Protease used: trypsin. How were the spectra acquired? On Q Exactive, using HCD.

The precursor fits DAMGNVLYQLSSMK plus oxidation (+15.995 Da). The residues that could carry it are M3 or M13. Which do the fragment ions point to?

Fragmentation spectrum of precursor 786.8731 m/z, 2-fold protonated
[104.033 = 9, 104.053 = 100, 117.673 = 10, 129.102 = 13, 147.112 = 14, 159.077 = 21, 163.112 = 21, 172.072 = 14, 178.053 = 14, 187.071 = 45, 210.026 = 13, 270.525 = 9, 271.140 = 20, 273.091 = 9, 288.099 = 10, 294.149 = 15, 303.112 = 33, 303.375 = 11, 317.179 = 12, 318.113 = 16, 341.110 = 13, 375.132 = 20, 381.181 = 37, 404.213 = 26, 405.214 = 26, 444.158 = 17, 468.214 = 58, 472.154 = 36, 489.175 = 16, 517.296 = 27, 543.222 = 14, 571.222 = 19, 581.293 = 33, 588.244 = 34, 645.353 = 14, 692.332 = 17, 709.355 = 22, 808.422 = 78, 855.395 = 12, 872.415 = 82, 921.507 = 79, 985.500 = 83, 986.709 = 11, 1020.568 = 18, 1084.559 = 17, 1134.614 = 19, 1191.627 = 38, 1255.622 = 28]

ion(s): y4 at 468.214, y7 at 872.415 and y8 at 985.500 | fits: M13 | does not fit: M3. Answer: M13 (DAMGNVLYQLSSM[+15.9949]K).

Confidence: high
Labelled peaks: immonium M = 104.053 | y1-18 = 129.102 | y1 = 147.112 | a2 = 159.077 | GN internal = 172.072 | b2 = 187.071 | GNV internal = 271.140 | y2 = 294.149 | MGN internal = 303.112 | y3-64 = 317.179 | b3 = 318.113 | b4 = 375.132 | y3 = 381.181 | y4-64 = 404.213 | LYQ internal = 405.214 | y4 = 468.214 | b5-17 = 472.154 | b5 = 489.175 | y5-64 = 517.296 | b6-17 = 571.222 | y5 = 581.293 | b6 = 588.244 | y6-64 = 645.353 | y6-17 = 692.332 | y6 = 709.355 | y7-64 = 808.422 | y7-17 = 855.395 | y7 = 872.415 | y8-64 = 921.507 | y8 = 985.500 | y9-64 = 1020.568 | y9 = 1084.559 | y10-64 = 1134.614 | y11-64 = 1191.627 | y11 = 1255.622